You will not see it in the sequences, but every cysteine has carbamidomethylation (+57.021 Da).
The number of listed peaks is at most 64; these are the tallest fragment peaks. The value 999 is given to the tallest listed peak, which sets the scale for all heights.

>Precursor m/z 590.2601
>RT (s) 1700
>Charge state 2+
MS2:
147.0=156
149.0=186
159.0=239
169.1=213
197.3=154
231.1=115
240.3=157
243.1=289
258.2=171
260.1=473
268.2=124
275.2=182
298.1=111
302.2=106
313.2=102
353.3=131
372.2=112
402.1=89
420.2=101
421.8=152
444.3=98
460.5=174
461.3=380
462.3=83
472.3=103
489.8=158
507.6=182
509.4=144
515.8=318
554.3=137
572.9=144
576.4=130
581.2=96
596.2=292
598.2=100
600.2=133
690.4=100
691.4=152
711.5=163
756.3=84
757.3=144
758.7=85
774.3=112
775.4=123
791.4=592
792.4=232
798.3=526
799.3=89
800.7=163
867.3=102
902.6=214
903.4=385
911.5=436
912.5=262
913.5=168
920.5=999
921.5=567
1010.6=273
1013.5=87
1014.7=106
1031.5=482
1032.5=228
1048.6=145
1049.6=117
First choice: MQETNDWQK
Assignment confidence: 99%
Other contenders: none
Mods: none; Calculated mass: 1178.5026 Da; Matched intensity: 41%; Bonds covered: 7 of 8; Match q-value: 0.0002
Annotated peaks:
159.0,W immonium
243.1,b(2)-17
258.2,y(2)-17
260.1,b(2)
275.2,y(2)
372.2,b(3)-17
444.3,y(3)-17
461.3,y(3)
462.3,y(3)+i
472.3,b(4)-18
515.8,y(8)-18(2+)
576.4,y(4)
581.2,p-18(2+)
690.4,y(5)
791.4,y(6)
792.4,y(6)+i
920.5,y(7)
921.5,y(7)+i
1048.6,y(8)
1049.6,y(8)+i

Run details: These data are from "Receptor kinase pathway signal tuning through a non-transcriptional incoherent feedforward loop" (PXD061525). Organism(s): Arabidopsis thaliana. The sample: treatment: CLE45 peptide; material: roots; dose: 20 nM; time: 3 h treatment; extract: anti-GFP immunoprecipitate, gel lane 15-250 kDa. The proteins were cleaved with trypsin. The mass spectrometer used for acquisition was Orbitrap Fusion. MS2 resolution: low (0.5 m/z tolerance).